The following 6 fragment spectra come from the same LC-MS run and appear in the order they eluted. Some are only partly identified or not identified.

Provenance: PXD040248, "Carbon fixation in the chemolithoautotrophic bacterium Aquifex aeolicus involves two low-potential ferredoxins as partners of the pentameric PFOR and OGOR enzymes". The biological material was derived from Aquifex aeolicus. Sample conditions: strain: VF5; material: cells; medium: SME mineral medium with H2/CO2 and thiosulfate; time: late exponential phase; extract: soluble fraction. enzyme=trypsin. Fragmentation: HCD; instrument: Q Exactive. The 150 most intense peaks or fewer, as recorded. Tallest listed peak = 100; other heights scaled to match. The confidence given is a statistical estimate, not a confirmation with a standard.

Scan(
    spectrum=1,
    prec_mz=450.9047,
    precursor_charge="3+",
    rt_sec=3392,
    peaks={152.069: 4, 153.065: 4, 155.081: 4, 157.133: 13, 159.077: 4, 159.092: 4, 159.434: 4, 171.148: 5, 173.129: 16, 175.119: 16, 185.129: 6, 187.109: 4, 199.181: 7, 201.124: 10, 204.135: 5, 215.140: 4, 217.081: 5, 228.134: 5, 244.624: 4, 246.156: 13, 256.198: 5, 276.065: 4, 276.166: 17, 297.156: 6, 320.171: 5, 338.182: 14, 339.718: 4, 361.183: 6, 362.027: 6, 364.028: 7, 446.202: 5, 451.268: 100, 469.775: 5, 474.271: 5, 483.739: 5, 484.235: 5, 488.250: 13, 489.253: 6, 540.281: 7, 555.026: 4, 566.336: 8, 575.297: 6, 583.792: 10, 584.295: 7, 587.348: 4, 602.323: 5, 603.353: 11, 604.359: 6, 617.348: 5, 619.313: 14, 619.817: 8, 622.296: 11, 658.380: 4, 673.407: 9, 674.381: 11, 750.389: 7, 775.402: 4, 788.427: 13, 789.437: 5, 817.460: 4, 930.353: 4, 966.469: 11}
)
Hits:
* LASLSEKD[Carbamidomethyl]FQR	moderate
Measured neutral mass: 1349.692 Da
Annotated peaks:
157.133	a(2)
175.119	y(1)
185.129	b(2)
483.739	y(7)^2+
540.281	y(8)^2+
583.792	y(9)^2+
584.295	y(9)^2+ 13C
619.313	y(10)^2+
619.817	y(10)^2+ 13C
622.296	y(4)
750.389	y(5)
966.469	y(7)

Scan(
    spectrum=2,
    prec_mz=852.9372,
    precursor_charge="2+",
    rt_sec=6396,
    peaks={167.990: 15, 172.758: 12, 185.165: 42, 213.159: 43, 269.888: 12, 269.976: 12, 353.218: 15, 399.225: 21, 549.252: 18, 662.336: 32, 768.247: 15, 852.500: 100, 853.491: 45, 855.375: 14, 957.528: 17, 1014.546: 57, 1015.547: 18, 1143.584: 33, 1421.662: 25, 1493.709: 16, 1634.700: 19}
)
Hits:
* VLADYEGPVVITED[Carbamidomethyl]K	weak
* VLADYEGPVVITE[Carbamidomethyl]DK	very weak
Measured neutral mass: 1703.860 Da
Annotated peaks (first sequence):
185.165	a(2)
213.159	b(2)
353.218	int. GPVV
399.225	b(4)
549.252	y(4)
662.336	y(5)
957.528	y(8)
1014.546	y(9)
1015.547	y(9) 13C
1143.584	y(10)
1421.662	y(12)

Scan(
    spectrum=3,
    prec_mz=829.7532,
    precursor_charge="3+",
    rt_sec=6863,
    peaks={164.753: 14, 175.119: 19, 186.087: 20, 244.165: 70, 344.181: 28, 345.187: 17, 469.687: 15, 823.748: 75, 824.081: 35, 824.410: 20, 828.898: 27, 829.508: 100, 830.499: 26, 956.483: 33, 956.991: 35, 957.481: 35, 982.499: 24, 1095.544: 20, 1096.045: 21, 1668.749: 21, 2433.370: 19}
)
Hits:
* QGIFEPHRLPAEEMEYTTLPK with an M+1 precursor	weak
Measured neutral mass: 2486.238 Da (M+1 peak)
Annotated peaks:
186.087	b(2)
244.165	y(2)
823.748	p-NH3^3+
824.081	p-NH3^3+ 13C
824.410	p-NH3^3+ 13C2
956.483	y(16)^2+
956.991	y(16)^2+ 13C
982.499	y(8)

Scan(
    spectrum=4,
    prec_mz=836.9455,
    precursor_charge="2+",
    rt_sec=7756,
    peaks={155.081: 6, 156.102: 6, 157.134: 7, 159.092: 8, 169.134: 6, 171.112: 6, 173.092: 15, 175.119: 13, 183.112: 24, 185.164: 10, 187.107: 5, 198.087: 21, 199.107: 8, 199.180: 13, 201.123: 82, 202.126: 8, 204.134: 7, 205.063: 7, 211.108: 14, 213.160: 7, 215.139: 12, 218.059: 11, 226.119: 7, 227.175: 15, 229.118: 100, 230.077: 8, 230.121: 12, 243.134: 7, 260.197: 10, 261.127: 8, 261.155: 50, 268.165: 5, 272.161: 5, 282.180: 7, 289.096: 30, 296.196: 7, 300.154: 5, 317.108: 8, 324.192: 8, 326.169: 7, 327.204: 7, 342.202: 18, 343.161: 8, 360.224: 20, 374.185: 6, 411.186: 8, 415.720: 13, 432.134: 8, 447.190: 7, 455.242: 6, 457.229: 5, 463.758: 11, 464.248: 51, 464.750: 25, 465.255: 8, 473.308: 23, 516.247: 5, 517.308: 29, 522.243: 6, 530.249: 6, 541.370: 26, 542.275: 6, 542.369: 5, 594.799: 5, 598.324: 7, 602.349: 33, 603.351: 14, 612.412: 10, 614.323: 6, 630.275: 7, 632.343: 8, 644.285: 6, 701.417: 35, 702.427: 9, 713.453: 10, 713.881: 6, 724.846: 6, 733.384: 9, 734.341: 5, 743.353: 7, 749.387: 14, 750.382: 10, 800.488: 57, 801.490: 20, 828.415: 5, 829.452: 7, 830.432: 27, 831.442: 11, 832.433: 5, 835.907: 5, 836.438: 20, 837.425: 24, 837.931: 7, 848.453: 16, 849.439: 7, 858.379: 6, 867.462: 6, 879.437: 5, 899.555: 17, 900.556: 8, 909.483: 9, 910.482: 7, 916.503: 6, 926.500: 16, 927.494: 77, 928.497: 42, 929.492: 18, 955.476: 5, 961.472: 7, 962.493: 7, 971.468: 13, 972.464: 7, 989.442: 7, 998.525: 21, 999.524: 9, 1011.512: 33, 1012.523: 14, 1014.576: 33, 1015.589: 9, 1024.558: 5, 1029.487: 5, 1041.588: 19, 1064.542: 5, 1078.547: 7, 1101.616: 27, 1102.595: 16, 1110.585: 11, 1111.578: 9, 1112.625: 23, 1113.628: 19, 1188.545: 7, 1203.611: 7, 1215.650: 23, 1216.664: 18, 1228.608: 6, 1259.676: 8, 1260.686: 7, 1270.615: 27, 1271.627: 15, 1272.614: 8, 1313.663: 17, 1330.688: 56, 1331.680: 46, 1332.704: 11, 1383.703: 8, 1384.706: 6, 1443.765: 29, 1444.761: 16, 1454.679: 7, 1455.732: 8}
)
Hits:
* EVIDNSDVVVELVGGK with an M+1 precursor	very strong
Modified residues: none
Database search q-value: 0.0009
Measured neutral mass: 1671.876 Da (M+1 peak)
Annotated peaks:
185.164	int. VI-CO
187.107	y(2)-NH3
201.123	a(2)
202.126	a(2) 13C
204.134	y(2)
211.108	b(2)-H2O
213.160	int. VI
215.139	int. EL-CO
229.118	b(2)
230.077	int. DN
230.121	b(2) 13C
243.134	int. EL
261.155	y(3)
317.108	int. DNS
324.192	b(3)-H2O
327.204	int. LVGG
342.202	b(3)
343.161	int. IDN
360.224	y(4)
432.134	int. DNSD
457.229	b(4)
473.308	y(5)
602.349	y(6)
603.351	y(6) 13C
701.417	y(7)
702.427	y(7) 13C
713.881	y(14)-NH3^2+
800.488	y(8)
801.490	y(8) 13C
836.438	p^2+
899.555	y(9)
900.556	y(9) 13C
971.468	b(9)
972.464	b(9) 13C
1014.576	y(10)
1101.616	y(11)
1215.650	y(12)
1216.664	y(12) 13C
1313.663	y(13)-NH3
1330.688	y(13)
1443.765	y(14)
1444.761	y(14) 13C

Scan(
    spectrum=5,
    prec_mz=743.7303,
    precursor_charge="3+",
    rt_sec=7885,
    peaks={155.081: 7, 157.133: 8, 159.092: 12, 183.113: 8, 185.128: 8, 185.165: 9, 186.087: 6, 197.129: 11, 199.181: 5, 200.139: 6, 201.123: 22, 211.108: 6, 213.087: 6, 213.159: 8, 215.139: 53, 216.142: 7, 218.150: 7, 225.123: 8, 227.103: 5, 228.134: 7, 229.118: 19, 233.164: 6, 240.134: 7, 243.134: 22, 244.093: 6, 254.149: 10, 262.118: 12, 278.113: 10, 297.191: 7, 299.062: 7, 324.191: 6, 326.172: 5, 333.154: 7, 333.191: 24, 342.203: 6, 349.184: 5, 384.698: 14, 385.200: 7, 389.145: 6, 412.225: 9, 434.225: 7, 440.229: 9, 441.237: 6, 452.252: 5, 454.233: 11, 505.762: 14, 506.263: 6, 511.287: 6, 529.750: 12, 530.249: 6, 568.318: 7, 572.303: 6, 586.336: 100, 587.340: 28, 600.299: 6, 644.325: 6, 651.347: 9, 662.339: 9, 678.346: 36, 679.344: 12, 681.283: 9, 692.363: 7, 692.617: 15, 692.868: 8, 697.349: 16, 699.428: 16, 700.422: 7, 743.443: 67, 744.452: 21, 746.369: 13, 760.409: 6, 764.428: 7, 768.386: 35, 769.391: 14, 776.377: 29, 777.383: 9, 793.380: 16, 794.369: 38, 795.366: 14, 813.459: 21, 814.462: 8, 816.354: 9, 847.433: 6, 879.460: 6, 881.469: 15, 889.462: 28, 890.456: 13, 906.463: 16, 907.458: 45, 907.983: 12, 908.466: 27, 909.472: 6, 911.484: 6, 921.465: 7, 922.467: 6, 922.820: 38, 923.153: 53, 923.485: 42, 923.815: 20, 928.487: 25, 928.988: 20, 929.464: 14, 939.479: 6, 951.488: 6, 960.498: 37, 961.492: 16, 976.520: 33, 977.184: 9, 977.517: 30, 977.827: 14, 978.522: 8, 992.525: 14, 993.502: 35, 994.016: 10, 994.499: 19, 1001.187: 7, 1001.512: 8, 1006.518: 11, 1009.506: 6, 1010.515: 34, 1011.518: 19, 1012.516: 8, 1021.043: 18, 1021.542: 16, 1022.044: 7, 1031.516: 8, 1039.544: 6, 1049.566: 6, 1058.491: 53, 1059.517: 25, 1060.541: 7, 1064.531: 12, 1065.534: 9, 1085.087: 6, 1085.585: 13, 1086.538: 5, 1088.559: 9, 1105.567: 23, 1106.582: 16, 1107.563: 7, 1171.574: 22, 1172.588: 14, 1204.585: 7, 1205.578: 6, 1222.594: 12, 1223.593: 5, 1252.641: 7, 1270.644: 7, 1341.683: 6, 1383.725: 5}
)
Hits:
* ELPAKDVGEALEYNIPGVWK with an M+1 precursor	strong
Modified residues: none
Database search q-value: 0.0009
Measured neutral mass: 2228.169 Da (M+1 peak)
Annotated peaks:
159.092	W immonium
215.139	a(2)
216.142	a(2) 13C
225.123	b(2)-H2O
243.134	b(2)
254.149	int. PGV
297.191	int. PAK
333.191	y(2)
440.229	int. PGVW
505.762	b(10)^2+
506.263	b(10)^2+ 13C
511.287	int. PAKDV
586.336	y(5)
587.340	y(5) 13C
699.428	y(6)
813.459	y(7)
814.462	y(7) 13C
911.484	a(9)
921.465	b(9)-H2O
922.467	b(9)-H2O 13C
939.479	b(9)
976.520	y(8)
977.517	y(8) 13C
978.522	y(8) 13C2
993.502	y(18)^2+
1010.515	b(10)
1011.518	b(10) 13C
1012.516	b(10) 13C2
1088.559	y(9)-NH3
1105.567	y(9)
1252.641	b(12)

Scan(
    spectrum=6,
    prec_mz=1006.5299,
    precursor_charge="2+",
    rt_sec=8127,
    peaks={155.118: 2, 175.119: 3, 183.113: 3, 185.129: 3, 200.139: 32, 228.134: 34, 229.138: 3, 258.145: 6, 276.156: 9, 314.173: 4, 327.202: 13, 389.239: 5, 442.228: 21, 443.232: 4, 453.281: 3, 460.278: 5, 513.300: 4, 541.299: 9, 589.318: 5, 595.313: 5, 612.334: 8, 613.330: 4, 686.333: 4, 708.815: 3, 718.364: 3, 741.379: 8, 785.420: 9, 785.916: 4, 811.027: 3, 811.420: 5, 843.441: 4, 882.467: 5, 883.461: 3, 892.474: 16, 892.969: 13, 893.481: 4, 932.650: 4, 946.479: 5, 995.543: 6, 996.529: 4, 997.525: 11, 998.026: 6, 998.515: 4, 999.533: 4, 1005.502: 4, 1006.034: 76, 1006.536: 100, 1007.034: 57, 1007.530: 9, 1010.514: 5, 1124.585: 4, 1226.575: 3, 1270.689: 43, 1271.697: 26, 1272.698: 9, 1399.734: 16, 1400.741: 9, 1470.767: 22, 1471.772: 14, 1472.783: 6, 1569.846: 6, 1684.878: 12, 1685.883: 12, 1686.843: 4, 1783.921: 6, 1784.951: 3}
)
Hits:
* NIVDVAEPVKDLEEALEK with an M+1 precursor	very strong
Modified residues: none
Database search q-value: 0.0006
Measured neutral mass: 2011.045 Da (M+1 peak)
Annotated peaks:
185.129	int. AL
200.139	a(2)
228.134	b(2)
229.138	b(2) 13C
258.145	y(2)-H2O
276.156	y(2)
314.173	int. VDV
327.202	b(3)
389.239	y(3)
442.228	b(4)
443.232	b(4) 13C
460.278	y(4)
513.300	a(5)
541.299	b(5)
589.318	y(5)
595.313	b(6)-NH3
612.334	b(6)
718.364	y(6)
741.379	b(7)
785.420	y(14)^2+
785.916	y(14)^2+ 13C
892.474	y(16)^2+
892.969	y(16)^2+ 13C
946.479	y(8)
997.525	p-NH3^2+
998.026	p-NH3^2+ 13C
1006.034	p^2+
1006.536	p^2+ 13C
1007.034	p^2+ 13C2
1007.530	p^2+ 13C3
1270.689	y(11)
1271.697	y(11) 13C
1272.698	y(11) 13C2
1399.734	y(12)
1400.741	y(12) 13C
1470.767	y(13)
1471.772	y(13) 13C
1472.783	y(13) 13C2
1569.846	y(14)
1684.878	y(15)
1685.883	y(15) 13C
1783.921	y(16)